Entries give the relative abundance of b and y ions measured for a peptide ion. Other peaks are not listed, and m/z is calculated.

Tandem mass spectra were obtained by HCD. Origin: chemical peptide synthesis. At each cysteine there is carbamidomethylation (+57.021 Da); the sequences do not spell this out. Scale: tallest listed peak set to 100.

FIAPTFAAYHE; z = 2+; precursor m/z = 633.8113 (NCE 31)
148.060 7 y1
261.160 100 b2
285.119 32 y2
332.197 21 b3
369.166 1 y6 2+
419.690 2 y7 2+
448.183 19 y3
468.217 69 y8 2+
503.735 23 y9 2+
519.220 16 y4
560.285 1 b10 2+
590.257 26 y5
737.325 28 y6
838.373 28 y7
935.426 71 y8
1006.463 59 y9
1119.547 3 y10

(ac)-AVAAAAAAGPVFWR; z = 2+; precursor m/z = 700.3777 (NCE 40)
175.119 17 y1
213.123 55 b2
284.160 100 b3
355.198 91 b4
361.198 6 y2
426.235 60 b5
497.272 28 b6
508.267 6 y3
568.309 5 b7
704.388 14 y5
761.409 43 y6
832.446 29 y7
903.484 26 y8
974.521 25 y9
1045.558 19 y10
1116.595 9 y11
1187.632 2 y12

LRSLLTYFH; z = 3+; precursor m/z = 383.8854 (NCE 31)
156.077 100 y1
270.192 9 b2
284.132 1 y4 2+
303.145 42 y2
342.724 1 b6 2+
357.224 30 b3
466.208 15 y3
470.309 74 b4
567.256 19 y4
583.393 16 b5

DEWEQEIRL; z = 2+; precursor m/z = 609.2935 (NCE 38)
132.102 21 y1
245.077 16 b2
288.203 37 y2
401.287 43 y3
530.330 30 y4
658.388 83 y5
787.431 100 y6
973.510 55 y7

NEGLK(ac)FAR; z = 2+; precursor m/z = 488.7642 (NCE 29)
175.119 18 y1
244.093 30 b2
246.156 11 y2
282.169 2 y4 2+
301.114 14 b3
338.711 2 y5 2+
367.221 2 y6 2+
393.224 34 y3
414.198 2 b4
431.743 31 y7 2+
563.330 47 y4
676.414 15 y5
733.436 100 y6
862.478 26 y7

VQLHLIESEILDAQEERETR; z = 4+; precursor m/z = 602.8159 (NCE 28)
175.119 1 y1
228.134 5 b2
276.167 6 y2
345.680 2 y5 2+
352.726 1 b6 2+
410.201 2 y6 2+
416.206 3 y10 3+
417.248 3 b7 2+
474.231 3 y7 2+
478.277 4 b4
509.749 31 y8 2+
525.285 6 b9 2+
567.263 71 y9 2+
591.361 10 b5
623.805 100 y10 2+
680.347 47 y11 2+
690.015 2 y17 3+
690.353 4 y5
704.445 9 b6
727.710 6 y18 3+
744.868 9 y12 2+
745.381 9 b19 3+
770.396 2 y19 3+
788.384 20 y13 2+
833.488 10 b7
852.905 12 y14 2+
909.447 4 y15 2+
920.520 5 b8
965.989 4 y16 2+
1049.563 20 b9
1162.647 4 b10